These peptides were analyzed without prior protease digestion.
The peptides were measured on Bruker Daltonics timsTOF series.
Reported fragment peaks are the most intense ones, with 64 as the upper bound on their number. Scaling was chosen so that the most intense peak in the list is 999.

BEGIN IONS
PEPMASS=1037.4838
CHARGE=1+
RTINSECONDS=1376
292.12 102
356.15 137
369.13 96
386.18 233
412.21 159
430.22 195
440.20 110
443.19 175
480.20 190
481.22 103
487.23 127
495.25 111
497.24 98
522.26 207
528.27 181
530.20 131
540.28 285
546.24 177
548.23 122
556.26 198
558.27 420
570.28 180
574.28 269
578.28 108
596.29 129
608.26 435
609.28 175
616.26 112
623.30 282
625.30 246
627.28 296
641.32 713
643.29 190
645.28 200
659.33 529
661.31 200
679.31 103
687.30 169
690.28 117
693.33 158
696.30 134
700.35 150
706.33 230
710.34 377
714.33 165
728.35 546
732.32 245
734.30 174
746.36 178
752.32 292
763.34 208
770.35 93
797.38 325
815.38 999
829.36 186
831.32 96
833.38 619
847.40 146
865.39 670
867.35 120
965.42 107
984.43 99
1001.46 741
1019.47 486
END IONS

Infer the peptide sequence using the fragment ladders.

Taking the precursor at m/z 1037.4838 with its charge of 1+, we get a neutral mass of 1036.477 Da.

y-ion ladder, read starting at the C-terminus, from H2O plus a proton (19.018):
y2 292.12: +273.10 = a gap that may be S + W (this step gives no order)
y4 480.20: +188.08 = a gap that may be G + M, or S + T (this step gives no order)
y5 608.26: +128.06 = Q
y7 752.32: +144.06 = a gap that may be G + S (this step gives no order)
y8 865.39: +113.07 = L/I
Remaining mass between the last y ion and MH+: 172.09 = a gap that may be A + T (this step gives no order)

We read the b series from the N-terminus, starting from a proton (1.007):
b ion 430.22: +429.21 = a gap that this step does not resolve
b ion 558.27: +128.05 = Q
b ion 659.33: +101.06 = T
b ion 746.36: +87.03 = S
b ion 833.38: +87.02 = S
Going from the last b ion to the whole peptide (MH+ minus water): 186.09 = W

So far the sequence reads <172.09>L<144.06>QTSSW, with masses in place of the unread parts. L = Leu or Ile.

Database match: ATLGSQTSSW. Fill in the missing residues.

- AT: calculated 172.085, observed 172.09
- GS: calculated 144.053, observed 144.06
Its calculated mass is 1036.483 Da, and the precursor gives 1036.477.

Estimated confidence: 99%
Explained peaks:
ion	m/z
y2	292.12
b5-H2O	412.21
b5	430.22
y4	480.20
b6-H2O	540.28
b6	558.27
y5	608.26
y5 M+1	609.28
b7-H2O	641.32
b7	659.33
b8-H2O	728.35
y7-H2O	734.30
b8	746.36
y7	752.32
b9-H2O	815.38
b9	833.38
y8-H2O	847.40
y8	865.39
precursor-H2O	1019.47